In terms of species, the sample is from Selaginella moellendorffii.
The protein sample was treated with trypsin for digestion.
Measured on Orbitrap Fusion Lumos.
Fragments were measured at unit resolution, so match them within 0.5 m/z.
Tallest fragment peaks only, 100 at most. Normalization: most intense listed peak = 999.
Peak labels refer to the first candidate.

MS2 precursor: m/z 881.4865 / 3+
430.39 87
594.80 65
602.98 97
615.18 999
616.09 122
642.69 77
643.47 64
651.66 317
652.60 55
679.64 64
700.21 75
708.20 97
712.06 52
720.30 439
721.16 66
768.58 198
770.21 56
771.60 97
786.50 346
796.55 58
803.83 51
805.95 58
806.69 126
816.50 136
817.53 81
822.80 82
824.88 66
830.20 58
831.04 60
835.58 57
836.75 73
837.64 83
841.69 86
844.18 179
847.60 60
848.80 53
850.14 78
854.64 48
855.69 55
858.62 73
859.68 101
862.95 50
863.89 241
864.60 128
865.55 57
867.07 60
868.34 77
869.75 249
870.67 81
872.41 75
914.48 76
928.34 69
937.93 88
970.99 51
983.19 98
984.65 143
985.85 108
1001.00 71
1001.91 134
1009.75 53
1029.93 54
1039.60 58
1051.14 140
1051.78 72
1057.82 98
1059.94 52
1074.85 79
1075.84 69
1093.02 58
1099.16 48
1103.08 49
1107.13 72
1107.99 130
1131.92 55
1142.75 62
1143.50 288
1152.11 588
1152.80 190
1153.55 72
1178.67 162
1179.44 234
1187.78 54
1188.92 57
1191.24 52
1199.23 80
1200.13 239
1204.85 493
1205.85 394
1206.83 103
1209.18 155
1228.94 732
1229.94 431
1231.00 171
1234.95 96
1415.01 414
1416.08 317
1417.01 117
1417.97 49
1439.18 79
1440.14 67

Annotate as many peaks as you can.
{"y4": 430.39, "y7": 771.60, "y9": 984.65, "y10": 1131.92, "y11": 1228.94, "y11 2+": 615.18, "y13": 1439.18, "y13 2+": 720.30, "y21 2+": 1152.11, "y21 3+": 768.58, "y23 3+": 844.18, "b6": 679.64, "b7": 816.50, "b10": 1057.82, "b11": 1204.85, "b11 2+": 602.98, "b12 2+": 651.66, "b13": 1415.01, "b13 2+": 708.20, "b15 2+": 830.20, "b22 2+": 1199.23, "b23 2+": 1234.95, "b11-NH3": 1187.78, "b7 13C": 817.53, "y9 13C": 985.85, "b11 13C": 1205.85, "y11 13C": 1229.94, "b13 13C": 1416.08, "y13 13C": 1440.14}

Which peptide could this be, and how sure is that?
[Acetyl]-ALNPQLHPSGFPLPFVNEVLALAR
Conf.: very high

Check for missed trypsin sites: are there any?
Missed sites: 0.